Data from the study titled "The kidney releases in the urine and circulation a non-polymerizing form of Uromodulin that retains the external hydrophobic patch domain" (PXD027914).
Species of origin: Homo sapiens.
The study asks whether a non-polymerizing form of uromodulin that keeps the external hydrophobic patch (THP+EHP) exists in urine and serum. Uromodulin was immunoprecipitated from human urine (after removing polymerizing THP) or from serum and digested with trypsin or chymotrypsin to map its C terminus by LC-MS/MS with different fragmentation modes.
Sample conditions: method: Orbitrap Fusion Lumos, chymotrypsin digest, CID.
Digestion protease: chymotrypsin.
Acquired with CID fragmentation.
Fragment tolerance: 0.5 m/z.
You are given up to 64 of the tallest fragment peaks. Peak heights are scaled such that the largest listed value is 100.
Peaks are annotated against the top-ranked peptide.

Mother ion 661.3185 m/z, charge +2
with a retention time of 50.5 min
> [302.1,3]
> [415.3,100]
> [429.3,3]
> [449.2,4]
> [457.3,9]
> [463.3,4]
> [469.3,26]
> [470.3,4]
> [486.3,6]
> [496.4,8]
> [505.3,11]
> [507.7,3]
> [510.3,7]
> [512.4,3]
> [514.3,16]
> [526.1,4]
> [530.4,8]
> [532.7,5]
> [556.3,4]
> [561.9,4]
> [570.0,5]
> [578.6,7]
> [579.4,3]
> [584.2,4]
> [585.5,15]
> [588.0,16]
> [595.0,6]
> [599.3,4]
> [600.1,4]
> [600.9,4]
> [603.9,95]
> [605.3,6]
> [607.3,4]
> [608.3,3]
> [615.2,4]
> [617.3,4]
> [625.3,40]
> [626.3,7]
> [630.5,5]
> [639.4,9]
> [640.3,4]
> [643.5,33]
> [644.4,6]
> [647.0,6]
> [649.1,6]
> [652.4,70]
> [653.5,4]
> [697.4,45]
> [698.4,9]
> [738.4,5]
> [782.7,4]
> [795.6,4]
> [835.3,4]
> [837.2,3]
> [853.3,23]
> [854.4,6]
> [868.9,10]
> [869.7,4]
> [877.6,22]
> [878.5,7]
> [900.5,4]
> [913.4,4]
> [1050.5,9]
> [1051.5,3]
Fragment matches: y3 +RFF at 469.3; y5 +LD at 697.4; y7 +TD at 913.4; y7^2+ at 457.3; y8 +H at 1050.5; y9^2+ +R at 603.9; b4 at 510.3; b5 +D at 625.3; b6 +L at 738.4; b7 +D at 853.3; b8^2+ +R at 505.3; b5-H2O at 607.3; b8-H2O^2+ at 496.4; precursor-H2O^2+ at 652.4; y3 isotope at 470.3; b5 isotope at 626.3; y5 isotope at 698.4; b7 isotope at 854.4; y8 isotope at 1051.5
Proposed sequence: DRHTDLDRFF (prob. 0.99)
Modifications: none
Monoisotopic mass: 1320.6211 Da
Precursor mass error: +1.0 ppm
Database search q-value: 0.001
Taxon: Homo sapiens
Precursor neutral mass: 1320.622 Da
Order taken from the database: none